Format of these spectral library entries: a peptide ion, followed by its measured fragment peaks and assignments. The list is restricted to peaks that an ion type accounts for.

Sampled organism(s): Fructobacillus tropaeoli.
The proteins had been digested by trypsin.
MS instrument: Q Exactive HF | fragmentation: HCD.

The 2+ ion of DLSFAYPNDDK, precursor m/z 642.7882
{70.066, 16} <imm. P>
{84.081, 6} <imm. K-NH3>
{86.097, 44} <imm. L/I>
{120.081, 47} <imm. F>
{129.102, 9} <y(1)-H2O>
{136.075, 19} <imm. Y>
{147.112, 8} <y(1)>
{201.123, 100} <a(2)>
{207.112, 26} <internal SF-CO>
{212.102, 5} <internal PN>
{217.097, 4} <internal SF-H2O>
{229.118, 33} <b(2)>
{235.107, 15} <internal SF>
{298.139, 19} <b(3)-H2O>
{306.144, 13} <internal SFA>
{316.150, 14} <b(3)>
{327.129, 7} <internal PND>
{377.166, 5} <y(3)>
{442.156, 11} <internal PNDD>
{445.207, 5} <b(4)-H2O>
{570.254, 4} <y(5)-H2O>
{588.262, 49} <y(5)>
{751.323, 9} <y(6)>
Reliability: very high

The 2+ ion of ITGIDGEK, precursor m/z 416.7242
{74.061, 2} <imm. T>
{84.081, 3} <imm. K-NH3>
{86.097, 100} <imm. L/I>
{129.102, 5} <y(1)-H2O>
{130.086, 2} <y(1)-NH3>
{143.117, 2} <internal GI-CO>
{147.113, 6} <y(1)>
{159.077, 1} <internal TG>
{171.113, 1} <internal GI>
{187.144, 18} <a(2)>
{201.123, 6} <internal ID-CO>
{215.139, 6} <b(2)>
{229.119, 2} <internal ID>
{254.150, 2} <b(3)-H2O>
{258.145, 1} <y(2)-H2O>
{276.156, 2} <y(2)>
{286.140, 1} <internal GID>
{302.099, 2} <internal DGE>
{333.176, 12} <y(3)>
{448.203, 7} <y(4)>
{561.289, 1} <y(5)>
{618.309, 16} <y(6)>
{701.352, 1} <y(7)-H2O>
{719.357, 10} <y(7)>
Reliability: very high

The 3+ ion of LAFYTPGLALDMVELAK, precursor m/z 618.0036
{70.066, 13} <imm. P>
{72.081, 11} <imm. V>
{74.060, 2} <y(1) 2+>
{84.081, 4} <imm. K-NH3>
{86.097, 100} <imm. L/I>
{104.053, 6} <imm. M>
{120.081, 17} <imm. F>
{129.102, 4} <y(1)-H2O>
{130.086, 2} <y(1)-NH3>
{136.075, 7} <imm. Y>
{147.113, 6} <y(1)>
{155.081, 7} <internal PG>
{157.133, 16} <a(2)>
{185.128, 13} <b(2)>
{201.122, 5} <y(2)-NH3>
{218.149, 5} <y(2)>
{229.118, 8} <internal LD>
{247.074, 3} <internal DM>
{268.166, 5} <internal PGL>
{283.142, 4} <internal FY-CO>
{311.138, 3} <internal FY>
{331.233, 5} <y(3)>
{332.196, 4} <b(3)>
{339.202, 4} <internal PGLA>
{360.157, 2} <internal LDM>
{460.273, 5} <y(4)>
{475.185, 3} <internal DMVE>
{559.344, 4} <y(5)>
{690.380, 3} <y(6)>
{805.415, 4} <y(7)>
Reliability: very high